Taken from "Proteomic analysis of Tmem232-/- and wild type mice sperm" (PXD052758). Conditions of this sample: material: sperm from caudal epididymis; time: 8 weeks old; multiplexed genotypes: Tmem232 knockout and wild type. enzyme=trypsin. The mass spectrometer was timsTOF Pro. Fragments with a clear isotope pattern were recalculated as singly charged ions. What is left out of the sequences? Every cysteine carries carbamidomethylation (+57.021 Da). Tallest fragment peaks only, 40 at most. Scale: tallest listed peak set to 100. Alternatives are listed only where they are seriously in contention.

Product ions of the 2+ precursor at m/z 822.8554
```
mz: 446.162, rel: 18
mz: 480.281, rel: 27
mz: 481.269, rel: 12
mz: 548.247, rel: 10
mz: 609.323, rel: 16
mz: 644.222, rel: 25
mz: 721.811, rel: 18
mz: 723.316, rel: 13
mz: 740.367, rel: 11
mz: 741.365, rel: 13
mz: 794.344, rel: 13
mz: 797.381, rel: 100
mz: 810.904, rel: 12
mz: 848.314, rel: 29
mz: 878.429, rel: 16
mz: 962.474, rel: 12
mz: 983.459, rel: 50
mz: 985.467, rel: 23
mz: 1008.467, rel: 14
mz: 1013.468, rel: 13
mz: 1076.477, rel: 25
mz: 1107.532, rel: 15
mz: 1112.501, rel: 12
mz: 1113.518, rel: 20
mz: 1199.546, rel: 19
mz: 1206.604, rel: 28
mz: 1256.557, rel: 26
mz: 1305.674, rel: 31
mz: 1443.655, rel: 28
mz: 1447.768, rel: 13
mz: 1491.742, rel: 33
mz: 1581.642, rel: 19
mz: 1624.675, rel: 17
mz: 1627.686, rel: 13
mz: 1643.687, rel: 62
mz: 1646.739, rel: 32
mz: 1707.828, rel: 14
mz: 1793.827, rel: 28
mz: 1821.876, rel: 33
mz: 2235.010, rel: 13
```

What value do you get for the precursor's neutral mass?
1643.696 Da. Working: subtract the proton mass 1.00728 from the m/z, then multiply by 2.

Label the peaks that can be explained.
480.281 -> y4; 609.323 -> y5 +E; 740.367 -> y6 +M; 797.381 -> y7 +G; 983.459 -> y8 +W; 1112.501 -> y9 +E; 1199.546 -> y10 +S; 1256.557 -> y11 +G; 721.811 -> y12++ +W; 446.162 -> b4; 848.314 -> b7 +SEW; 548.247 -> y9-NH3++; 644.222 -> b6-H2O

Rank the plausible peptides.
N[Deamidated]SWGSEWGMEGYIK
Confidence: 0.98

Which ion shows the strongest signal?
m/z 797.381: y7, the last 7 residues (GMEGYIK), charge 1+.